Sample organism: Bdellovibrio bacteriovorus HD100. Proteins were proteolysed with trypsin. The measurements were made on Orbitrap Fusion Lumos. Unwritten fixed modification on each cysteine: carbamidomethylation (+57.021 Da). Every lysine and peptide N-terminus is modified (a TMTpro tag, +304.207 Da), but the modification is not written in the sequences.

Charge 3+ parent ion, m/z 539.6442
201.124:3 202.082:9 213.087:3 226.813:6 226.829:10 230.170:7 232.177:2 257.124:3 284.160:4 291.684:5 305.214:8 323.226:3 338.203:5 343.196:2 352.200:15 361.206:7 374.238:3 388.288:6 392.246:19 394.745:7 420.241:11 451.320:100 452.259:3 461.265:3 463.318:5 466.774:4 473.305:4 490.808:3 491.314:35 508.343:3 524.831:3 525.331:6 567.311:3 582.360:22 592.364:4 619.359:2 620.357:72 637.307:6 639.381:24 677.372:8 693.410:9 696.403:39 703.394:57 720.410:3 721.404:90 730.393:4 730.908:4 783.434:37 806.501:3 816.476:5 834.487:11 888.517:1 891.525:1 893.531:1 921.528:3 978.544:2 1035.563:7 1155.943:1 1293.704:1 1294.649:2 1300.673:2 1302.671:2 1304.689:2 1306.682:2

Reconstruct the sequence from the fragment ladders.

Precursor neutral mass is 1615.911 Da (m/z 539.6442, charge state 3+).

y series, read from the C-terminus, starting from water plus a proton (19.018):
y1 451.320: +432.302 = K(+304.21)
y2 582.360: +131.040 = M
y3 639.381: +57.021 = G
y4 696.403: +57.022 = G
y5 783.434: +87.031 = S
MH+ - last y ion: 833.48 = a gap, not read here

The b series is read from the N-terminus and starts from a proton (1.007):
b1 392.246: +391.239 = S with the terminal +304.21
b2 491.314: +99.068 = V
b3 620.357: +129.043 = E
b4 721.404: +101.047 = T
b5 834.487: +113.083 = L/I
b6 921.528: +87.041 = S
b7 978.544: +57.016 = G
b8 1035.563: +57.019 = G
Between the last b ion and the whole peptide (MH+ - H2O): 563.34 = possibly K(+304.21) + M

The peptide matched here is SVETLSGGMK; its mass is calculated as 1615.910 Da. These steps cannot tell L from I.

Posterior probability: 0.99
Explained peaks: 201.12 [LS internal] | 202.08 [SGG internal] | 291.68 [y2(2+)] | 305.21 [tag ion] | 392.25 [b1] | 451.32 [y1] | 463.32 [a2] | 473.31 [b2-H2O] | 491.31 [b2] | 582.36 [y2] | 592.36 [a3] | 620.36 [b3] | 639.38 [y3] | 693.41 [a4] | 696.40 [y4] | 703.39 [b4-H2O] | 721.40 [b4] | 783.43 [y5] | 816.48 [b5-H2O] | 834.49 [b5] | 893.53 [a6] | 921.53 [b6] | 978.54 [b7] | 1035.56 [b8]